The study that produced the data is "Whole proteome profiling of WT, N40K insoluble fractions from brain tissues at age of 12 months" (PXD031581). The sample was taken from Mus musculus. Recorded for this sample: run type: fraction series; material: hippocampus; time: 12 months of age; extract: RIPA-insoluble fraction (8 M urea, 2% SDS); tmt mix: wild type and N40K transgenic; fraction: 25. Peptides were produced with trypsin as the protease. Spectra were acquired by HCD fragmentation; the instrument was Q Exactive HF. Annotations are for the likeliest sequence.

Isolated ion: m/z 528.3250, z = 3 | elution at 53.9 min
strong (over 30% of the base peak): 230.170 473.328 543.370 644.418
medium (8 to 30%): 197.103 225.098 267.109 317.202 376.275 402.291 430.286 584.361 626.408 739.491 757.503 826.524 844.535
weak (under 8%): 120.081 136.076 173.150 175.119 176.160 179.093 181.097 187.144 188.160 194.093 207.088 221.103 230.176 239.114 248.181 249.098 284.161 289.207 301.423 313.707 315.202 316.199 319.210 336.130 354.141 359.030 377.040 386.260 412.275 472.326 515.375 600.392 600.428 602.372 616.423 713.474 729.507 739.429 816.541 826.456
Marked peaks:
| m/z | ion |
|---|---|
| 376.275 | y1 |
| 473.328 | y2 |
| 602.372 | y3 |
| 739.429 | y4 |
| 826.456 | y5 |
| 317.202 | b1 |
| 430.286 | b2 |
| 543.370 | b3 |
| 644.418 | b4 |
| 757.503 | b5 |
| 844.535 | b6 |
| 584.361 | y3-H2O |
| 412.275 | b2-H2O |
| 626.408 | b4-H2O |
| 739.491 | b5-H2O |
| 826.524 | b6-H2O |
| 289.207 | a1 |
| 402.291 | a2 |
| 515.375 | a3 |
| 616.423 | a4 |
| 729.507 | a5 |
| 816.541 | a6 |
| 197.103 | internal SH-CO |
| 207.088 | internal SH-H2O |
| 225.098 | internal SH |
| 239.114 | internal HE-CO |
| 249.098 | internal HE-H2O |
| 267.109 | internal HE |
| 336.130 | internal SHE-H2O |
| 354.141 | internal SHE |
| 230.170 | whole tag |
Assignment: (+229.16)-SILTLSHEPK(+229.16) (confidence 99%)
Formula: C66[13C]8H125N15[15N]2O20; Calculated mass: 1581.9496 Da; Precursor error: +2.3 ppm; Backbone bonds with an ion: 9 of 9; Stretches of unproven order: none